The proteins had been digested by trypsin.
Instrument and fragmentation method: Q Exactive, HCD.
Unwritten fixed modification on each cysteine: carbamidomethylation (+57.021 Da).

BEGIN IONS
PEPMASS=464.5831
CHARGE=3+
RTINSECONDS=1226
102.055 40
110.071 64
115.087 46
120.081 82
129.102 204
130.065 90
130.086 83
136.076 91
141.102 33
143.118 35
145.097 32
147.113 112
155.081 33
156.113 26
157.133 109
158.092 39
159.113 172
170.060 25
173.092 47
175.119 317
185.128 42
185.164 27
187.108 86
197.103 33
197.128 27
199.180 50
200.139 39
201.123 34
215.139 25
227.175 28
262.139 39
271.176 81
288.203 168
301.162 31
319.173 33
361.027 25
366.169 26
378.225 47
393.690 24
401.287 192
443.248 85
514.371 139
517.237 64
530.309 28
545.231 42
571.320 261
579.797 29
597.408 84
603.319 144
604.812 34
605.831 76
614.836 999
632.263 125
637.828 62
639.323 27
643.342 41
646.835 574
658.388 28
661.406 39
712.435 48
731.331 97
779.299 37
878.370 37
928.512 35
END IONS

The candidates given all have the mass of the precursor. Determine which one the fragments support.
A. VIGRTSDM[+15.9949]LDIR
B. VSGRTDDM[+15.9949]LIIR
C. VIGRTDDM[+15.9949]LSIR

B - VSGRTDDM[+15.9949]LIIR.

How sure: confident
Marked peaks:
- 158.092: y1-NH3
- 159.113: a2
- 175.119: y1
- 187.108: b2
- 271.176: y2-NH3
- 288.203: y2
- 301.162: internal-SGR
- 366.169: b7 2+
- 401.287: y3
- 443.248: parent-CH4SO 3+
- 514.371: y4
- 571.320: y10-CH4SO 2+
- 597.408: y5-CH4SO
- 603.319: y10 2+
- 614.836: y11-CH4SO 2+
- 637.828: y11-H2O 2+
- 646.835: y11 2+
- 661.406: y5
- 712.435: y6-CH4SO
- 731.331: b7
- 878.370: b8
- 928.512: y8-CH4SO